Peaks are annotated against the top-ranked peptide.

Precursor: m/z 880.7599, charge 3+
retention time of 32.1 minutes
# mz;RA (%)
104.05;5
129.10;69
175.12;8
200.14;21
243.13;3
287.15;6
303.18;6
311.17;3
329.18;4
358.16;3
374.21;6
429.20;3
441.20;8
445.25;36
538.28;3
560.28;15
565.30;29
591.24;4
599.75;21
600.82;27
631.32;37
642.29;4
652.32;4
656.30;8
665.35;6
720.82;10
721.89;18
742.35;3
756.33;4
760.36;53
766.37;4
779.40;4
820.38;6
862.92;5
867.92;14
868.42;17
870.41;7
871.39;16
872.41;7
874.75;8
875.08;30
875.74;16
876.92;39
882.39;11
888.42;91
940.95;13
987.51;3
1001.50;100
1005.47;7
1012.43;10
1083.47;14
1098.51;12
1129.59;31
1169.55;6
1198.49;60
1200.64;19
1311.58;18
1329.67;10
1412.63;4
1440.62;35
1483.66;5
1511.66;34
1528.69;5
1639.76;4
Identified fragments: y1 +R (175.12), y3 +GA (303.18), y4 +A (374.21), y5 +A (445.25), y6 +D (560.28), y7 +A (631.32), y8 +E (760.36), y9 +Q (888.42), y10 +L (1001.50), y11 +K (1129.59), y11 2+ (565.30), y12 +A (1200.64), y12 2+ (600.82), y13 +E (1329.67), y13 2+ (665.35), y14 2+ +L (721.89), y15 2+ +D (779.40), b4 (538.28), b5 +N (652.32), b6 +N (766.37), b7 2+ +D (441.20), b8 +M (1012.43), b9 +A (1083.47), b10 +D (1198.49), b10 2+ (599.75), b11 +L (1311.58), b11 2+ (656.30), b12 +E (1440.62), b12 2+ (720.82), b13 +A (1511.66), b13 2+ (756.33), b14 +K (1639.76), b14 2+ (820.38), b15 2+ +L (876.92), b16 2+ +Q (940.95), b17 2+ +E (1005.47), b19 2+ +AD (1098.51), b21 2+ +AA (1169.55), y8-H2O (742.35), y9-H2O (870.41), y9-NH3 (871.39), b2-NH3 (287.15), b10-NH3 2+ (591.24), b15-H2O 2+ (867.92), b15-NH3 2+ (868.42), a12 (1412.63), a13 (1483.66), parent-H2O 3+ (874.75), parent-NH3 3+ (875.08), int AK (200.14), int LE (243.13), int EAK-H2O (311.17), int EAK (329.18), int DLE (358.16), int ADLE (429.20), Imm-M (104.05)
Rank 1: FRYANNDMADLEAKLQEADAAGAR
P(correct): 90%
PTMs: none | Mass error: +6.8 ppm | Protein: 2-amino-3-ketobutyrate coenzyme A ligase (kbl, B2ULD3) | Position in protein: 152-175

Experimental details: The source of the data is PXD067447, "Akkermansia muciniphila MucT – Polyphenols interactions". Sample source (organism): Akkermansia muciniphila ATCC BAA-835. Conditions of this sample: strain: MucT (ATCC BAA-835); material: cells; medium: basal medium; treatment: vehicle control; time: 21 h. enzyme=trypsin. MS instrument: Orbitrap Exploris 480 | fragmentation: HCD.